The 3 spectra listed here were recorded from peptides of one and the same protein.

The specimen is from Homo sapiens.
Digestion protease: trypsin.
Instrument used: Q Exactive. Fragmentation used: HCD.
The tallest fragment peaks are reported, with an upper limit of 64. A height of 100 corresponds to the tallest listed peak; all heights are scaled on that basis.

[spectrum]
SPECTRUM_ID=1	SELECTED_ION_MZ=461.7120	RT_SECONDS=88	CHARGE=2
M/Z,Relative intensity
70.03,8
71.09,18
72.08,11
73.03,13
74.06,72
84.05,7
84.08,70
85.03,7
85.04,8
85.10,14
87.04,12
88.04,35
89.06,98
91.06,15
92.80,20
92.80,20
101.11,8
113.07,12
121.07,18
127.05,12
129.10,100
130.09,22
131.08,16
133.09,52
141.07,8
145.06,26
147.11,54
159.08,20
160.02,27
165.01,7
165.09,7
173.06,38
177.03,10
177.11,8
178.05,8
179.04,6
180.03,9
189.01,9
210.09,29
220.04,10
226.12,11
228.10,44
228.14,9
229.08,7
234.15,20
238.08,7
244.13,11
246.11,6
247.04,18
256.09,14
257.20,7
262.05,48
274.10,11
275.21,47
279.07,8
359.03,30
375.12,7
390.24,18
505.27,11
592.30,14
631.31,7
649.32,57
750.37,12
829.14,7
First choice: DGTGSDDKK
How sure: 99%
Next best: nothing close
Identified fragments:
147.11	y(1)
275.21	y(2)
390.24	y(3)
505.27	y(4)
592.30	y(5)
649.32	y(6)
750.37	y(7)
173.06	b(2)
274.10	b(3)
129.10	y(1)-H2O
130.09	y(1)-NH3
257.20	y(2)-H2O
244.13	y(4)-H2O++
631.31	y(6)-H2O
256.09	b(3)-H2O
88.04	a(1)
145.06	a(2)
246.11	a(3)
375.12	int GSDD
74.06	immonium T
84.08	immonium K-NH3
101.11	immonium K

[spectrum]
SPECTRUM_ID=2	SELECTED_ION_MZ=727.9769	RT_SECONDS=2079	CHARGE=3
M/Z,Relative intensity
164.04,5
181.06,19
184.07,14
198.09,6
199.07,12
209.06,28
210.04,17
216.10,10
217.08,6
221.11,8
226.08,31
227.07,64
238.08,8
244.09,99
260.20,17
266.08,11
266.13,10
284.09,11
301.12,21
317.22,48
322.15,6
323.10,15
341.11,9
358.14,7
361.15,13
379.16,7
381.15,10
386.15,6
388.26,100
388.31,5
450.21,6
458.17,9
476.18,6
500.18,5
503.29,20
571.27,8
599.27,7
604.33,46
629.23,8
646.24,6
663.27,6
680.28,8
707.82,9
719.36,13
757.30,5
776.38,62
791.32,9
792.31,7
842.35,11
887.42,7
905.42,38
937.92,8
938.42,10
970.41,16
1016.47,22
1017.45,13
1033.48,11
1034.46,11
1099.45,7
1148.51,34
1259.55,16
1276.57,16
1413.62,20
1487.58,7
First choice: DQGGYTM[+15.9949]HQDQEGDTDAGLK
How sure: 98%
Next best: nothing close
Identified fragments:
260.20	y(2)
317.22	y(3)
388.26	y(4)
503.29	y(5)
604.33	y(6)
719.36	y(7)
776.38	y(8)
905.42	y(9)
1033.48	y(10)
1148.51	y(11)
1276.57	y(12)
1413.62	y(13)
244.09	b(2)
301.12	b(3)
358.14	b(4)
887.42	y(9)-H2O
1259.55	y(12)-NH3
226.08	b(2)-H2O
227.07	b(2)-NH3
284.09	b(3)-NH3
341.11	b(4)-NH3
842.35	b(8)-CH4SO
970.41	b(9)-CH4SO
216.10	a(2)
199.07	int DT-H2O
217.08	int DT
266.13	int HQ
379.16	int GGYT
381.15	int HQD
386.15	int TM[+15.9949]H

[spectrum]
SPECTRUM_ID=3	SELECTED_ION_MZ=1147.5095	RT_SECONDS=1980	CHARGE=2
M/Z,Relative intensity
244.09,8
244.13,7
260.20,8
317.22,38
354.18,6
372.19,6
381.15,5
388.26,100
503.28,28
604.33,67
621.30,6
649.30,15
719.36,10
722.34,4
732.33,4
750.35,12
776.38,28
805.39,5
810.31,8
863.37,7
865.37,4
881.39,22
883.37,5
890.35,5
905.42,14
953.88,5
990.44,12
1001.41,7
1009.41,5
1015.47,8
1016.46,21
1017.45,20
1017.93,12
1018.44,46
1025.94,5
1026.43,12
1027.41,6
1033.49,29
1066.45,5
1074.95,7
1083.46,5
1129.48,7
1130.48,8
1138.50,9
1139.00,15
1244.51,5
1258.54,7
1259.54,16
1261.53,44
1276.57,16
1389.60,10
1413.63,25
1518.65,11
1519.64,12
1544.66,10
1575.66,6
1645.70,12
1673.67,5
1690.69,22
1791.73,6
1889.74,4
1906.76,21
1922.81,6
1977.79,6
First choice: KDQGGYTMHQDQEGDTDAGLK
How sure: 99%
Next best: nothing close
Identified fragments:
260.20	y(2)
317.22	y(3)
388.26	y(4)
503.28	y(5)
604.33	y(6)
719.36	y(7)
776.38	y(8)
905.42	y(9)
1033.49	y(10)
1276.57	y(12)
1413.63	y(13)
1544.66	y(14)
1645.70	y(15)
1922.81	y(18)
1025.94	y(19)++
1083.46	y(20)++
244.13	b(2)
372.19	b(3)
649.30	b(6)
750.35	b(7)
881.39	b(8)
1018.44	b(9)
1261.53	b(11)
1389.60	b(12)
1575.66	b(14)
1690.69	b(15)
1791.73	b(16)
1906.76	b(17)
953.88	b(17)++
1977.79	b(18)
1015.47	y(10)-H2O
1016.46	y(10)-NH3
1259.54	y(12)-NH3
1074.95	y(20)-NH3++
354.18	b(3)-H2O
732.33	b(7)-H2O
863.37	b(8)-H2O
1001.41	b(9)-NH3
1129.48	b(10)-NH3
1244.51	b(11)-NH3
1673.67	b(15)-NH3
1889.74	b(17)-NH3
621.30	a(6)
1138.50	precursor-H2O++
1139.00	precursor-NH3++
244.09	int DQ
381.15	int HQD
1130.48	b(10)-NH3 13C

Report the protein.
Microtubule-associated protein tau (MAPT, P10636).

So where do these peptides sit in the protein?
KDQGGYTMHQDQEGDTDAGLK (24-44), DQGGYTMHQDQEGDTDAGLK (25-44), DGTGSDDKK (384-392).

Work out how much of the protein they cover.
A total of 30 of 758 residues (4%).